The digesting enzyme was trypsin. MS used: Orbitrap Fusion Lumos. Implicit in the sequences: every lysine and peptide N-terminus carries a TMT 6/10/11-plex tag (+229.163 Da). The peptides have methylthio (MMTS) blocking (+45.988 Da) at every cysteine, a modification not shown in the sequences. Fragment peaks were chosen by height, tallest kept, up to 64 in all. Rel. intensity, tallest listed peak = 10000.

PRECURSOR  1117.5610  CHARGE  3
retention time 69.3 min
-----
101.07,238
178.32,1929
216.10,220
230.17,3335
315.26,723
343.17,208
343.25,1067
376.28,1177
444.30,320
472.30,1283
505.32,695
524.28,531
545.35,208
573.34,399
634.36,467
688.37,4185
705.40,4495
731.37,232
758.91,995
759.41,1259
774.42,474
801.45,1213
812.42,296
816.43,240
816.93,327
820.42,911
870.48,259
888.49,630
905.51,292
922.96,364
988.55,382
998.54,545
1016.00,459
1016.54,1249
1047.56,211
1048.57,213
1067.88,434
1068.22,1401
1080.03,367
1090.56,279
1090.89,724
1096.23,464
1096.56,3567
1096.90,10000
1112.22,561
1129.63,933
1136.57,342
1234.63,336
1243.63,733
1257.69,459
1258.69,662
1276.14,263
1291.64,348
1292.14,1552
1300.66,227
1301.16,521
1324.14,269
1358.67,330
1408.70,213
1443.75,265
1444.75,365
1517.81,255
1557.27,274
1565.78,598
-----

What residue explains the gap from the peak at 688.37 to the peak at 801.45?
A gap of 113.08 fits leucine or isoleucine (L/I), residue mass 113.08.

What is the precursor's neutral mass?
3349.661 Da, the result of (m/z minus 1.00728) times 3.

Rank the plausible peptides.
LETDISQIQGEM(+15.99)EDIVQEARN(+0.98)AEEK
Reliability: near certain

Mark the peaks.
705.40 -> y4, 688.37 -> b4, 230.17 -> whole tag, 472.30 -> b2, 759.41 -> y11++ iso1, 1016.54 -> b7, 801.45 -> b5, 376.28 -> y1, 343.25 -> b1, 758.91 -> y11++, 1129.63 -> b8, 820.42 -> y5, 315.26 -> a1, 505.32 -> y2, 1258.69 -> b9 iso1, 888.49 -> b6, 998.54 -> b7-H2O, 524.28 -> y7++, 634.36 -> y3, 1096.23 -> precursor-CH4SO+++, 1257.69 -> b9, 573.34 -> b3, 988.55 -> a7, 1444.75 -> b11 iso1, 816.93 -> y12++ iso1, 444.30 -> a2, 1443.75 -> b11, 870.48 -> b6-H2O, 816.43 -> y12++, 101.07 -> imm. Q, 1048.57 -> y7 iso1, 1047.56 -> y7, 343.17 -> int ARN(+0.98), 545.35 -> a3

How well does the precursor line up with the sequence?
The calculated m/z is 1117.5606, so the error is +0.3 ppm.

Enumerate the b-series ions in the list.
b1, b2, b3, b4, b5, b6, b7, b8, b9 and b11.

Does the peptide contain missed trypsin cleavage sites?
1, namely after R20.